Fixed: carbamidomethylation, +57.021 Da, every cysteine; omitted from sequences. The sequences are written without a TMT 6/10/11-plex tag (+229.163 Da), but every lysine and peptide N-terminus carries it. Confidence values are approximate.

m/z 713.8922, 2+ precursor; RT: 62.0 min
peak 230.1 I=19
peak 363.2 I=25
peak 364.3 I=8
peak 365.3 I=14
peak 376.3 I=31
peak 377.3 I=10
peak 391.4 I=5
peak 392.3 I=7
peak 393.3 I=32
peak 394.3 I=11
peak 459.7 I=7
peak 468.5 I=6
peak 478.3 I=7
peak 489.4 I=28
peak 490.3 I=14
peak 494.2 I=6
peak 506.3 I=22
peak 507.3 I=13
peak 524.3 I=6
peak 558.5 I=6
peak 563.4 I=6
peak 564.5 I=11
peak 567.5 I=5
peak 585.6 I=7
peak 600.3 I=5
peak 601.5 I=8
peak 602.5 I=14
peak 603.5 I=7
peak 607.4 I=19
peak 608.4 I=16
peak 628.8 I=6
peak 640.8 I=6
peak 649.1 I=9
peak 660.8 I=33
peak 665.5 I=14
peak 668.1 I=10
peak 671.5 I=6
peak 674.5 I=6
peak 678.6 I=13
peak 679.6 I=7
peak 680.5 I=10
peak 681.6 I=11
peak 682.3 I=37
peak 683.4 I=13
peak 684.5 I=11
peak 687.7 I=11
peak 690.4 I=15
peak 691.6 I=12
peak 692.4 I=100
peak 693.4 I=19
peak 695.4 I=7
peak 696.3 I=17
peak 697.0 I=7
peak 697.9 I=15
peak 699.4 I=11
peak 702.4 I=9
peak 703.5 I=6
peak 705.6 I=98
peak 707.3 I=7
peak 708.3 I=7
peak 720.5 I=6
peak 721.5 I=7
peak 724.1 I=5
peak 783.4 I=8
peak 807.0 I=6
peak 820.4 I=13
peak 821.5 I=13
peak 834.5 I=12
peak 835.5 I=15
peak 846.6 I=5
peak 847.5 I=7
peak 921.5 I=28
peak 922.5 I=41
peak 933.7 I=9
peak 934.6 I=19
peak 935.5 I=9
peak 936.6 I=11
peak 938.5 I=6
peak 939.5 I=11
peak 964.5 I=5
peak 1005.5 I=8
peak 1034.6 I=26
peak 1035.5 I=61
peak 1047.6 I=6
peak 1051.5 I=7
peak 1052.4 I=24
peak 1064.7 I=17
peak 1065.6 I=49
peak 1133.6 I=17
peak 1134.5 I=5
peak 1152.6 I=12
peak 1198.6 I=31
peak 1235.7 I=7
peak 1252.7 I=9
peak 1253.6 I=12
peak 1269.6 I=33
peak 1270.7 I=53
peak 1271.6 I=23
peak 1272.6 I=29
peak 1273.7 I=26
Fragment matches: 363.2: y3, 364.3: y3 iso1, 365.3: a1, 393.3: b1, 394.3: b1 iso1, 478.3: a2, 506.3: b2, 607.4: b3, 690.4: y6-NH3, 692.4: a4, 702.4: b4-H2O, 707.3: y6, 720.5: b4, 820.4: y7, 834.5: b5, 921.5: y8, 1034.6: y9, 1047.6: b7-NH3, 1064.7: b7, 1133.6: b8-H2O, 1235.7: b9-NH3, 1252.7: b9
Rank 1: YLTLNTESTR
Match confidence: 0.99
Mods: only the fixed ones | Precursor mass error: +2.2 ppm | Explained intensity: 26% | Bond coverage: 7 of 9 | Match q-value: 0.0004 | Protein's organism: Homo sapiens | Precursor neutral mass: 1425.770 Da | Residues whose order the peaks leave open: T6-E7, S8-T9

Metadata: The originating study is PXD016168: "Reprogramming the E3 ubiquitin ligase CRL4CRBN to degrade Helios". The sample analysed here came from Homo sapiens. Sample conditions: run type: fraction series; strain: Jurkat; material: cells; health: T-cell acute lymphoblastic leukemia cell line; time: 4 hours; tmt channels: vehicle (DMSO) x3, ALV1 1 µM, ALV2 1 µM; fraction: 7. Proteolytic enzyme: trypsin. Acquired on Orbitrap Fusion Lumos with CID. Fragments were measured at unit resolution, so match them within 0.5 m/z.